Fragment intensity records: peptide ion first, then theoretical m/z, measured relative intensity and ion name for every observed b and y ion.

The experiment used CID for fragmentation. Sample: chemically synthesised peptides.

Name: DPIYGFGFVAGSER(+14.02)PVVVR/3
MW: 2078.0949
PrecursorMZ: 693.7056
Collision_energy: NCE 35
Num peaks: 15
326.171 11 b3
489.234 12 b4
506.799 3 y9++
542.317 2 y10++
546.256 4 b5
569.377 1 y5
591.851 4 y11++
665.385 6 y12++
750.346 1 b7
755.870 1 b14++
767.430 6 y14++
795.941 89 y15++
877.473 100 y16++
897.414 1 b8
934.015 12 y17++

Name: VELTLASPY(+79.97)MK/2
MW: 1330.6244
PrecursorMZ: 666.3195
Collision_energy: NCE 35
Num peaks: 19
229.118 10 b2
342.202 8 b3
443.250 11 b4
445.198 1 y7++
521.183 1 y3
552.264 16 y9++
556.334 28 b5
616.785 5 y10++
618.236 44 y4
627.371 37 b6
705.268 100 y5
714.403 10 b7
776.305 69 y6
811.456 1 b8
889.389 26 y7
990.437 28 y8
1054.486 2 b9
1103.521 18 y9
1185.526 4 b10

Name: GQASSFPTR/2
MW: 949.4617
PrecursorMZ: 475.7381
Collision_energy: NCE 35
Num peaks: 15
175.119 1 y1
186.087 41 b2
257.124 33 b3
276.167 2 y2
344.156 11 b4
373.219 41 y3
383.198 2 y7++
431.188 11 b5
447.227 2 y8++
520.288 31 y4
578.257 18 b6
607.320 26 y5
694.352 69 y6
765.389 100 y7
776.357 1 b8

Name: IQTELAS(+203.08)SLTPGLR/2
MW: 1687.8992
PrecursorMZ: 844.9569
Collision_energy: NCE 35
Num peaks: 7
442.277 40 y4
543.325 22 y5
585.324 2 b5
656.409 7 y6
743.441 100 y7
1033.505 2 b8
1247.637 2 b10

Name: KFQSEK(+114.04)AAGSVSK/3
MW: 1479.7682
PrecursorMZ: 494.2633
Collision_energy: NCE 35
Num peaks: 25
147.113 1 y1
234.145 6 y2
274.656 1 y6++
276.171 14 b2
310.174 2 y7++
333.213 3 y3
404.229 32 b3
420.245 8 y4
431.725 64 b6++
467.243 27 b7++
477.267 84 y5
502.762 5 b8++
531.272 7 b9++
539.280 32 y10++
548.304 100 y6
574.788 10 b10++
603.310 16 y11++
619.341 85 y7
620.304 69 b5
624.323 6 b11++
667.839 9 b12++
676.844 30 y12++
861.479 3 y8
862.442 4 b6
1077.553 1 y10

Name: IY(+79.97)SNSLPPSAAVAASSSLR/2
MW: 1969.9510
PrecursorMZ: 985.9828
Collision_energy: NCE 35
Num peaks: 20
357.121 2 b2
444.153 1 b3
549.299 3 y5
558.196 1 b4
607.330 2 y13++
620.336 3 y6
645.228 3 b5
691.373 5 y7
758.312 15 b6
790.442 2 y8
855.365 1 b7
861.479 3 y9
932.516 2 y10
1110.487 1 b10
1116.601 2 y12
1213.654 100 y13
1280.592 2 b12
1326.738 3 y14
1413.770 1 y15
1422.667 1 b14

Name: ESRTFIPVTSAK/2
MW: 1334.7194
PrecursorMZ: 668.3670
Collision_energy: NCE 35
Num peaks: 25
218.150 3 y2
305.182 9 y3
367.695 1 b6++
373.183 3 b3
406.230 14 y4
416.222 8 b7++
465.756 5 b8++
474.231 3 b4
505.298 2 y5
516.280 3 b9++
559.796 3 b10++
595.314 6 b11++
602.351 55 y6
603.846 100 y11++
621.299 5 b5
715.435 4 y7
734.383 61 b6
831.436 1 b7
862.503 4 y8
930.504 25 b8
963.551 8 y9
1031.552 13 b9
1118.584 10 b10
1119.652 5 y10
1189.621 22 b11